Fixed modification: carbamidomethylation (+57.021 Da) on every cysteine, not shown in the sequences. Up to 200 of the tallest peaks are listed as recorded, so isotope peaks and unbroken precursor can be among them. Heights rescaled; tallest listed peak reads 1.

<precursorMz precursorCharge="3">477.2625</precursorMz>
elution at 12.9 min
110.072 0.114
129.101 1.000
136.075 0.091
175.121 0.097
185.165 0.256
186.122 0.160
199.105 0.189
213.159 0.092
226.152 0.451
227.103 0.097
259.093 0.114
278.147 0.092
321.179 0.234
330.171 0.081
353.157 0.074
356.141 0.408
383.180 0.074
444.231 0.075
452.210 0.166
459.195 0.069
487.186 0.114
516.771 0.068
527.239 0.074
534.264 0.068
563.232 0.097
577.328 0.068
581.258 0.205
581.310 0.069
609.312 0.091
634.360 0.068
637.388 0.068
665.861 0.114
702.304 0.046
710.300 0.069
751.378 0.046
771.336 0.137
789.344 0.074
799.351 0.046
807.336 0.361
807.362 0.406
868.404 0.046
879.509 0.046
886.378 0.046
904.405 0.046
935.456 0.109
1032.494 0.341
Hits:
  VLGKPKPEEMSSK - very high, 99%
PTMs: none; Chemical formula: C62H108N16O20S; Protein: Myosin light chain 4 (Myl4, P09541); Protein's organism: Mus musculus; Order not fixed by the main ion series: G3-K4, S11-K13
Matched peaks:
129.10: y1-18
185.17: a2
213.16: b2
321.18: y3
452.21: y4
487.19: int. PEEM
581.26: y5
609.31: y11^2
665.86: y12^2
710.30: y6
789.34: y7-18
807.36: y7
935.46: y8
1032.49: y9

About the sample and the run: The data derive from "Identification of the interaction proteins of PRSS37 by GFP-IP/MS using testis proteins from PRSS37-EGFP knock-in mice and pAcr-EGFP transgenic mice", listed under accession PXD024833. Sample origin: Mus musculus. The study seeks interaction partners of the testis serine protease PRSS37. GFP immunoprecipitations from testis lysates of PRSS37-EGFP knock-in heterozygous mice (three) were compared with those from pAcr-EGFP transgenic mice (three), which served as negative controls for nonspecific binding to anti-GFP beads. Conditions of this sample: material: testis; genotype: PRSS37-EGFP knock-in heterozygous; extract: anti-GFP immunoprecipitation. Proteolysis: trypsin. Instrument used: TripleTOF 5600.